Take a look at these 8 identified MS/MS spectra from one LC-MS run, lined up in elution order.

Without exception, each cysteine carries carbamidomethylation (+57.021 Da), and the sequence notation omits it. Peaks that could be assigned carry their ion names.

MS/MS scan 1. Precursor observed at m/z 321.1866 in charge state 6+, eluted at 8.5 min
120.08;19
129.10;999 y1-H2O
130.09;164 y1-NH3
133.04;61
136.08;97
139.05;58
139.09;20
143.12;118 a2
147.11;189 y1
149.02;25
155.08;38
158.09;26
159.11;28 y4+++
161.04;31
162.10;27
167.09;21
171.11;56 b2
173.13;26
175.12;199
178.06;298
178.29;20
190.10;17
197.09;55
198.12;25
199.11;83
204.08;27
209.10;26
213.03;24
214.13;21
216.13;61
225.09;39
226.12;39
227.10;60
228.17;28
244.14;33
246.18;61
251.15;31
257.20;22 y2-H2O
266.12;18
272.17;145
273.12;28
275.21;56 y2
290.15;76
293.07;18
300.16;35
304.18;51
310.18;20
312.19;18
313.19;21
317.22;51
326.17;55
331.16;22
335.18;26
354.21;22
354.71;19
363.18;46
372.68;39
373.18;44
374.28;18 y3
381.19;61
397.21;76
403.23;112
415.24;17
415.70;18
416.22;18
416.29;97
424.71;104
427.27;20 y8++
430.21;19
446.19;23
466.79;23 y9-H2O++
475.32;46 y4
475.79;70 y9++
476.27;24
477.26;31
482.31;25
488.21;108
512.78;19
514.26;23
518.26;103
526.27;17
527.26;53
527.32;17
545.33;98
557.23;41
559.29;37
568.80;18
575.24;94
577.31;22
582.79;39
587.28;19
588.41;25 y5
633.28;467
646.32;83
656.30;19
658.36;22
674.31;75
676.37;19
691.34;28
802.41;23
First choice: AVSREDSVKPGAHLTVKK [90%]
Mods: none
Chemical formula: C83H144N26O26
Matched intensity: 29%
Backbone bonds with an ion: 8 of 17
Precursor neutral mass: 1921.076 Da
Order not fixed by the main ion series: A1-V2, S3-K9, G11-H13

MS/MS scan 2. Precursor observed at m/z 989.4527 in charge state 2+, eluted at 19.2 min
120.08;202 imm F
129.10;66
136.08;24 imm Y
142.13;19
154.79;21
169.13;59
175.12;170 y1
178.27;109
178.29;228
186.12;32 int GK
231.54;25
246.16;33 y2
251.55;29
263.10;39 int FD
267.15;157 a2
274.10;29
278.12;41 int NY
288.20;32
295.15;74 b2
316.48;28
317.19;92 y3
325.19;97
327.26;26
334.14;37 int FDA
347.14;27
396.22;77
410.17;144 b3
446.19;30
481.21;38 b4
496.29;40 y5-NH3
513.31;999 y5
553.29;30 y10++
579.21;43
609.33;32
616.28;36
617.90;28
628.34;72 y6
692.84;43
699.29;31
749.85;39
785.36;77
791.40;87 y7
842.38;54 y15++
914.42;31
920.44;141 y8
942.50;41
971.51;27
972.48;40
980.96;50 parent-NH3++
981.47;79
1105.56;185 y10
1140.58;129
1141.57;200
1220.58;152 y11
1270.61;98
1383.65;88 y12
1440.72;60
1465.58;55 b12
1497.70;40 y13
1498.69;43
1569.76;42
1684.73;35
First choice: FFDANYDGKEYDPVAAR [99%]
Mods: none
Chemical formula: C90H124N22O29
Matched intensity: 60%
Backbone bonds with an ion: 13 of 16
Species: Mus musculus
Precursor neutral mass: 1976.891 Da
Order not fixed by the main ion series: G8-K9, P13-V14

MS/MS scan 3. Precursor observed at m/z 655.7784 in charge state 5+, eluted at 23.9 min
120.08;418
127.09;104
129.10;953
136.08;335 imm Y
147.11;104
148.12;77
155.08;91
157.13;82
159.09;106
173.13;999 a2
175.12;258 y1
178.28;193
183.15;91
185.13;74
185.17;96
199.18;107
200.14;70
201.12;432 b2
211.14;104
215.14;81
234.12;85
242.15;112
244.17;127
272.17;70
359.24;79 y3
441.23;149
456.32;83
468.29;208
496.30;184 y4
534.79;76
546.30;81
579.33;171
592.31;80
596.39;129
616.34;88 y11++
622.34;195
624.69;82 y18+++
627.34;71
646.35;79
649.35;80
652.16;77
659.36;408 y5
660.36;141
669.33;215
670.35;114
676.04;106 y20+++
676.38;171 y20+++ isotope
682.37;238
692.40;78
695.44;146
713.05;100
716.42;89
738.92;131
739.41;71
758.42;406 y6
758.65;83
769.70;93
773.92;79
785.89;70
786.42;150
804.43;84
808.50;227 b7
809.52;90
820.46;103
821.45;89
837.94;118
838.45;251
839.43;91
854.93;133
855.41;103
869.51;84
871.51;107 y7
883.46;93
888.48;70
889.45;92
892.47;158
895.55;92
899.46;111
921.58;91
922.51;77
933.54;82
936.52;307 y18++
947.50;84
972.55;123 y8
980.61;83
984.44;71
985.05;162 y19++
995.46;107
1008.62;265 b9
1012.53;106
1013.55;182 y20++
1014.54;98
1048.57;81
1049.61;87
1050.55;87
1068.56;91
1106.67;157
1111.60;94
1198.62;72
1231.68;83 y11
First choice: TVLQRPLSLIQGPPGTGKTVTSATIVYHLAR [99%]
Mods: none
Chemical formula: C147H248N42O42
Matched intensity: 34%
Backbone bonds with an ion: 14 of 30
Species: Mus musculus
Precursor neutral mass: 3273.856 Da
Order not fixed by the main ion series: T1-V2, L3-L7, S8-L9, I10-Q11, P14-V20, T21-A23, L29-A30

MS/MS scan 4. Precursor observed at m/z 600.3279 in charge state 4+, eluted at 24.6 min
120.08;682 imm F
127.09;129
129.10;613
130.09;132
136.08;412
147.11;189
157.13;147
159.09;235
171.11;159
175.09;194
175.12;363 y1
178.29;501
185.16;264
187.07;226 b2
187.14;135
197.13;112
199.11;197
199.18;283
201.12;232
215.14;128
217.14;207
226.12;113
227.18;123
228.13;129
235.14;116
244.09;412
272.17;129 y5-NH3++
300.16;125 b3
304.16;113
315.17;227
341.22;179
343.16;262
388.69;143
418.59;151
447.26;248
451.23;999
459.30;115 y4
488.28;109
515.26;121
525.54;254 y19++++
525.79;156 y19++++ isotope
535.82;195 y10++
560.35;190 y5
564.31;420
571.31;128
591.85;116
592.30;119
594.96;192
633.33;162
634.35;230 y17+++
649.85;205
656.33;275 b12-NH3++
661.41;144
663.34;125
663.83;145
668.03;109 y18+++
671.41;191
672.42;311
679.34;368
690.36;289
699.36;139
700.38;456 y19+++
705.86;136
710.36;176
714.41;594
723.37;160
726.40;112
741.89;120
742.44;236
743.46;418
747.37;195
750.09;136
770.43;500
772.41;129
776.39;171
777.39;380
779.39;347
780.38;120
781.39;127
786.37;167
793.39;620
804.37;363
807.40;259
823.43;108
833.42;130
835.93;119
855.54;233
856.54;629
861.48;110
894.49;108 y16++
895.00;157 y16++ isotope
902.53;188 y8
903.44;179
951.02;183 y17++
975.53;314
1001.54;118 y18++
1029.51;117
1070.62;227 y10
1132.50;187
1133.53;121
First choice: ADLPTLGFTHFQPAQLTTVGKR [99%]
Mods: none
Chemical formula: C109H172N30O31
Matched intensity: 20%
Backbone bonds with an ion: 10 of 21
Species: Mus musculus
Precursor neutral mass: 2397.282 Da
Order not fixed by the main ion series: A1-D2, G7-Q12, P13-A14, Q15-T17, V19-K21

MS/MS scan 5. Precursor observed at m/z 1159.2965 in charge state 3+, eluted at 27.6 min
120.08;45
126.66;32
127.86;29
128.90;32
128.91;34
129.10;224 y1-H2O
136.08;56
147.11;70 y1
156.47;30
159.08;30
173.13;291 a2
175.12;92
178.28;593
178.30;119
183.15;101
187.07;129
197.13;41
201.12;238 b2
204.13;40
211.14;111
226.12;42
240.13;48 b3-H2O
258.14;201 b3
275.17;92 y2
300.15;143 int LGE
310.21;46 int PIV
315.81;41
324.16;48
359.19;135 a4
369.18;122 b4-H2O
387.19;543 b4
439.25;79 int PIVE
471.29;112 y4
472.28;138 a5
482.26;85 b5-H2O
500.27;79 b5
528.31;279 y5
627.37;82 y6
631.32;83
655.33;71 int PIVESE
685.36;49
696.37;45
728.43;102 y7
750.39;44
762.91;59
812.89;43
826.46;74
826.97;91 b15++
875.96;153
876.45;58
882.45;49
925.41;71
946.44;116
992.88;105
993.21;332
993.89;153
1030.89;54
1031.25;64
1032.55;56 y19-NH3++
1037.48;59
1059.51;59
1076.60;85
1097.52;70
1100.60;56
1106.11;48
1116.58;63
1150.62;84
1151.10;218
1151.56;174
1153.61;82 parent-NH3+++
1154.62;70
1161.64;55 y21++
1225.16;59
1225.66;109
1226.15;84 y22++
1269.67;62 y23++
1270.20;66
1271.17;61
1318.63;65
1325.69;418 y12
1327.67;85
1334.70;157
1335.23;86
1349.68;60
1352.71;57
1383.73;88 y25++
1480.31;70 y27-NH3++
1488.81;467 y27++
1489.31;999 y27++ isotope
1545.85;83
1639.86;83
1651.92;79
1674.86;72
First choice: SLGEIPIVESEIKKEAGELKPEEEITVGPVQK [99%]
Mods: none
Chemical formula: C154H259N37O53
Matched intensity: 52%
Backbone bonds with an ion: 16 of 31
Species: Mus musculus
Precursor neutral mass: 3474.868 Da
Order not fixed by the main ion series: S1-L2, P6-I7, V8-E9, I12-E15, A16-K20, P21-I25, P29-V30

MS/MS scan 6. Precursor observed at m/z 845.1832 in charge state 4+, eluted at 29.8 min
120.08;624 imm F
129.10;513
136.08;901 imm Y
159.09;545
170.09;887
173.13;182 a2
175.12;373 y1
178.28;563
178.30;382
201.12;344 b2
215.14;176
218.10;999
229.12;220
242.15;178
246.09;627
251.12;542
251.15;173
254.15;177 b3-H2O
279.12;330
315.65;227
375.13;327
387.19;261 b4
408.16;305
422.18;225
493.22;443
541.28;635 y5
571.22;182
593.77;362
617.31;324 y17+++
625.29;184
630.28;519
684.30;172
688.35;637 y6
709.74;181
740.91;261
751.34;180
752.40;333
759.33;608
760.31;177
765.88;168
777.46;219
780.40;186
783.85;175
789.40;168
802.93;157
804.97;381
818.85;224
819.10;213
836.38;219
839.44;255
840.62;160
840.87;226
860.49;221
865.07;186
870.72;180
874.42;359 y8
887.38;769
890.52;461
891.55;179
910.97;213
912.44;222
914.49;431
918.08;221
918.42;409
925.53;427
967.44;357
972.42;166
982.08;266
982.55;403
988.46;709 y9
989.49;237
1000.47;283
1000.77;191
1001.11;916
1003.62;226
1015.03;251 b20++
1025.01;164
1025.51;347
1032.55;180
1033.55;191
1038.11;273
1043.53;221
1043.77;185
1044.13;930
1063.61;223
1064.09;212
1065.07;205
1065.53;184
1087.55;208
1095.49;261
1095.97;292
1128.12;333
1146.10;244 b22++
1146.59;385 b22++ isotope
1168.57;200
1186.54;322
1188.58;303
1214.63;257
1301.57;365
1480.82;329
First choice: ISADPAKVEAFQASLSKLGDVYVNDAFGTAHR [90%]
Mods: none
Chemical formula: C150H233N41O48
Matched intensity: 19%
Backbone bonds with an ion: 10 of 31
Species: Mus musculus
Precursor neutral mass: 3376.704 Da
Order not fixed by the main ion series: I1-S2, A3-D4, P5-L15, S16-D20, V21-Y22, D25-A26, G28-H31

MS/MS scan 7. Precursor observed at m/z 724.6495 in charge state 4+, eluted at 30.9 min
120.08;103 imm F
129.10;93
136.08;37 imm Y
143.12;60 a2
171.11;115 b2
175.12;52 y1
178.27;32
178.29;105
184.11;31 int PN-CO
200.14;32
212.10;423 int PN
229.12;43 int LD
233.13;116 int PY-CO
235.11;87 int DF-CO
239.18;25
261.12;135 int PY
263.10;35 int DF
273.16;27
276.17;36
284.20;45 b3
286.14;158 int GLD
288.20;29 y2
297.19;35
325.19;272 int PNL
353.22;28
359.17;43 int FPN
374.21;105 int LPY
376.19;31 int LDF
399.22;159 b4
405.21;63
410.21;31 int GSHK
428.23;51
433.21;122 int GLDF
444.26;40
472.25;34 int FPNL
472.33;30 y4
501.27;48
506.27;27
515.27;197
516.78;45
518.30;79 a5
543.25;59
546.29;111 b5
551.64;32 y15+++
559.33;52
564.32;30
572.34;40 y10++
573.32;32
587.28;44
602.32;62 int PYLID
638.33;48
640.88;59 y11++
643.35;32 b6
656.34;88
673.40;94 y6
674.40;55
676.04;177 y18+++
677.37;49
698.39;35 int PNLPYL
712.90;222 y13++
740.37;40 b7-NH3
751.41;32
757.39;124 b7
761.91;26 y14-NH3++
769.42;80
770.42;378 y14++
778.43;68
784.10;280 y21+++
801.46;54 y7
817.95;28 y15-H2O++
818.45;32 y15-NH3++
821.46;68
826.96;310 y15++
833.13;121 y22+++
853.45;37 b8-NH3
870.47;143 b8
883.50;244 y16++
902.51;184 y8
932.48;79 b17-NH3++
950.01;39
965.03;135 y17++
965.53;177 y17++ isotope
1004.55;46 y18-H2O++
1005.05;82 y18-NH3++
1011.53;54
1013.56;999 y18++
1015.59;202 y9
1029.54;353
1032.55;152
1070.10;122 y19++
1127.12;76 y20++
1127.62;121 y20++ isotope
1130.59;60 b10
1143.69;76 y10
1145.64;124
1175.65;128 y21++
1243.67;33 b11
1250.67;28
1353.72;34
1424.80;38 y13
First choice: LGLDFPNLPYLIDGSHKITQSNAILR [99%]
Mods: none
Chemical formula: C132H211N35O38
Matched intensity: 76%
Backbone bonds with an ion: 21 of 25
Precursor neutral mass: 2894.569 Da
Order not fixed by the main ion series: L1-G2, G14-S15, S21-N22, A23-I24

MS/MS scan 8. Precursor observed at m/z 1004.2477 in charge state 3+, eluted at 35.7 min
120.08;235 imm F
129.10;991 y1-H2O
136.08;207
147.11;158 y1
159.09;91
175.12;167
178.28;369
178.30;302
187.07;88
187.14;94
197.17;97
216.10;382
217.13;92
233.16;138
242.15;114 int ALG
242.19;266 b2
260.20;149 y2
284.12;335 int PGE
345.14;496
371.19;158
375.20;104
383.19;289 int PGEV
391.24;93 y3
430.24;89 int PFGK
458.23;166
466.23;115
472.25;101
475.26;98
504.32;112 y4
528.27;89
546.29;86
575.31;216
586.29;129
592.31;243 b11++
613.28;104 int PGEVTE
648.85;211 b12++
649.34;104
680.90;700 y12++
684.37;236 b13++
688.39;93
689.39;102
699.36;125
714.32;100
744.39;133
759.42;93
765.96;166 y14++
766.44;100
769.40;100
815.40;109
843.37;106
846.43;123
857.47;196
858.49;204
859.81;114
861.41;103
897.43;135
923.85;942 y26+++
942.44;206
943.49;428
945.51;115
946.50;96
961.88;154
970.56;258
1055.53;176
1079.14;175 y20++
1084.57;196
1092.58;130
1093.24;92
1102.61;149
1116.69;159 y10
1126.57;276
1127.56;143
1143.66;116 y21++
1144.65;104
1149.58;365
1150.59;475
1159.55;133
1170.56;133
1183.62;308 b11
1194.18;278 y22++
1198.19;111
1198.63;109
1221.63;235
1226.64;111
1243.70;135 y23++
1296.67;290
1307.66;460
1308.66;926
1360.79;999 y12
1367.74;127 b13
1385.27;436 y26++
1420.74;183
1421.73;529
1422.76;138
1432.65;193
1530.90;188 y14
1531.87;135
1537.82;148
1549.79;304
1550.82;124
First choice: KLPGEVTETEVIALGLPFGKVTNILMLK [99%]
Mods: none
Chemical formula: C139H236N32O39S
Matched intensity: 38%
Backbone bonds with an ion: 15 of 27
Species: Mus musculus
Precursor neutral mass: 3009.721 Da
Order not fixed by the main ion series: K1-L2, P3-E5, T9-V11, G15-L16, P17-F18, G19-I24
Looks chimeric with: SQELQISAGFQELSLAER (2+), giving 175.12: y1, 216.10: b2, 345.14: b3, 375.20: y3, 458.23: b4, 586.29: b5, 699.36: b6, 1149.58: y10, 1307.66: y12, 1420.74: y13

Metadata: Sampled organism(s): Mus musculus. Adult mouse testis lysate in nondenaturing buffer; IP with anti-SMG6, anti-SMG7 or rabbit IgG on Dynabeads Protein G; washed; nanoLC (C18, 30 min gradient) Orbitrap MS with HCD data-dependent acquisition. Conditions of this sample: material: chromatoid body from testis; genotype: control (Smg6 floxed, Ngn3-Cre negative); extract: DDX4 immunoprecipitation (chromatoid body isolation). Cleavage enzyme: trypsin. The peptide ions were fragmented by HCD; the mass spectrometer was LTQ Orbitrap Elite.